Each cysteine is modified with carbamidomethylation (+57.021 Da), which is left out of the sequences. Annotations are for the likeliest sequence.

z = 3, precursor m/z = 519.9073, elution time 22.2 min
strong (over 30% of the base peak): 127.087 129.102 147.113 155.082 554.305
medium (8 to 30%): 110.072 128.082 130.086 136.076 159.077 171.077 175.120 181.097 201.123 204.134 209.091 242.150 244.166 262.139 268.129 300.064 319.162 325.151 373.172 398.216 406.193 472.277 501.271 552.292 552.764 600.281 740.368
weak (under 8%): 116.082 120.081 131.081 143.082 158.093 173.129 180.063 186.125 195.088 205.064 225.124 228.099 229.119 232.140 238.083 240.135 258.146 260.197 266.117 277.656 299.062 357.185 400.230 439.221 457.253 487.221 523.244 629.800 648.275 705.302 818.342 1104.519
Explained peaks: y1 +R (175.120); y2 +G (232.140); y4 +PA (400.230); y5 +G (457.253); y6 +P (554.305); y6++ (277.656); y8 +GE (740.368); y9++ +H (439.221); y12 +P(ox)GG (1104.519); y12++ (552.764); b2 +GP(ox) (171.077); b9 (818.342); y1-NH3 (158.093); y13-H2O++ (600.281); b3-H2O (266.117); a2 (143.082); internal P(ox)GG (228.099); H immonium (110.072)
Best candidate: GP(ox)P(ox)GP(ox)P(ox)GGHGEPGPAGR - likely, 70%
Neutral mass: 1556.700 Da

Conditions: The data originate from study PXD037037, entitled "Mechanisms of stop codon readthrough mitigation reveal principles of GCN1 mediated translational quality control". The study's record names Caenorhabditis elegans and Homo sapiens. Digest: trypsin. Fragmentation was carried out by HCD, with Q Exactive HF as the instrument.